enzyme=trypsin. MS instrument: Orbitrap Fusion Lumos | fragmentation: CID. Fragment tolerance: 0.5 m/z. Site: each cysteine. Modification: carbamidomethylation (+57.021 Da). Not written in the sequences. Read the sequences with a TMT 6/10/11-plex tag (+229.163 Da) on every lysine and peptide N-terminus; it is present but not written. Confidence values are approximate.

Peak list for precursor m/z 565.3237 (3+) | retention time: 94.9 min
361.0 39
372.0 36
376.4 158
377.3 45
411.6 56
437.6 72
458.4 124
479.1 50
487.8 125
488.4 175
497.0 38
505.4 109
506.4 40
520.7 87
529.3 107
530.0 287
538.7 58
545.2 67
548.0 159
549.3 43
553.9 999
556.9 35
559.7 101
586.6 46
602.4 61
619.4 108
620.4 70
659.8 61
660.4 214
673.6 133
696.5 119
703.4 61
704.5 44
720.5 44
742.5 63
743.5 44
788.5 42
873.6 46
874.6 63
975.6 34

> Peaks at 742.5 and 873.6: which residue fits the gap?
The step is 131.1; methionine (M) has residue mass 131.0 and matches it.

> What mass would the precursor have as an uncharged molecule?
Computed: 1692.949 Da. Method: (m/z − 1.00728) × 3.

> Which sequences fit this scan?
ALGTLGMTTNEK
ID confidence: 0.99

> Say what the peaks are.
y1 = 376.4, b8^2 = 487.8, y2 or y7^2 = 505.4, y3 = 619.4, b9-H2O^2 = 529.3, prec-H2O^3 = 559.7, b7^2 = 437.6, b6 = 742.5, y4-NH3 = 703.4, y3-NH3 = 602.4, b7 = 873.6, y1 isotope = 377.3, y4 = 720.5, b6^2 = 372.0

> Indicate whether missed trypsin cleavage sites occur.
No missed sites.